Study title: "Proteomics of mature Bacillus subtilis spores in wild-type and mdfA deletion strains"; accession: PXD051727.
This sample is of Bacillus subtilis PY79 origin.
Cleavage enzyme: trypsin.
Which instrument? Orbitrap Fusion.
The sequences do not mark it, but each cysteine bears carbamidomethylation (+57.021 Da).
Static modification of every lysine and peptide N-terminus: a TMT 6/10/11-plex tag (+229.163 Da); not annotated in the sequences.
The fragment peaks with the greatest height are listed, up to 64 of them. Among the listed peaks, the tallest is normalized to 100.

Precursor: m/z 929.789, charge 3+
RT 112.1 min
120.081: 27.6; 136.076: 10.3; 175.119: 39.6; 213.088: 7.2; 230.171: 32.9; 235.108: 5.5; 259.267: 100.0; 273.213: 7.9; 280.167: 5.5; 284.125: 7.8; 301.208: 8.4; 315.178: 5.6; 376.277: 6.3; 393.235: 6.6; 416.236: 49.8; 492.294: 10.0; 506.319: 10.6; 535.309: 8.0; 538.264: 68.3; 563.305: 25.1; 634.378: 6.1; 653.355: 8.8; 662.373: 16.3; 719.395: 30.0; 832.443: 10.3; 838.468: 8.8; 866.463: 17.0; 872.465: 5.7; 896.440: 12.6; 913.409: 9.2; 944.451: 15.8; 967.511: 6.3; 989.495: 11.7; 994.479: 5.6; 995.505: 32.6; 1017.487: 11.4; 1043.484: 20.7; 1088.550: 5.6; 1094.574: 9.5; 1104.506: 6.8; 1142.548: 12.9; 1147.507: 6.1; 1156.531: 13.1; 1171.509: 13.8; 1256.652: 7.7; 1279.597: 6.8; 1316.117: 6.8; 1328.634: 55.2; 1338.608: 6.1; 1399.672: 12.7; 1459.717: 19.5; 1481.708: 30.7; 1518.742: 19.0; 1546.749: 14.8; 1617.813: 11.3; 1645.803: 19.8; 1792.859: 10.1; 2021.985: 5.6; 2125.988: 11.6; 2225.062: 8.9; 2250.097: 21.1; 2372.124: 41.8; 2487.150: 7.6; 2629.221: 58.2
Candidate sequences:
* ADFVGFEVPDAFVVGYGLDYAER plus a sodium ion in place of a proton (+21.982 Da), site not determined (probable, 90%)
Peaks accounted for:
175.119 → y1
538.264 → y4
1043.484 → y9
1142.548 → y10
1459.717 → y13
1792.859 → y16
2125.988 → y19
2225.062 → y20
2372.124 → y21
2487.150 → y22
301.208 → b1
416.236 → b2
563.305 → b3
662.373 → b4
719.395 → b5
866.463 → b6
995.505 → b7
1094.574 → b8
1328.634 → b10
1399.672 → b11
1546.749 → b12
1645.803 → b13
2021.985 → b17
2250.097 → b19
273.213 → a1
535.309 → a3
634.378 → a4
838.468 → a6
967.511 → a7
1518.742 → a12
1617.813 → a13
235.108 → internal-YA
120.081 → F immonium
136.076 → Y immonium
230.171 → cleaved tag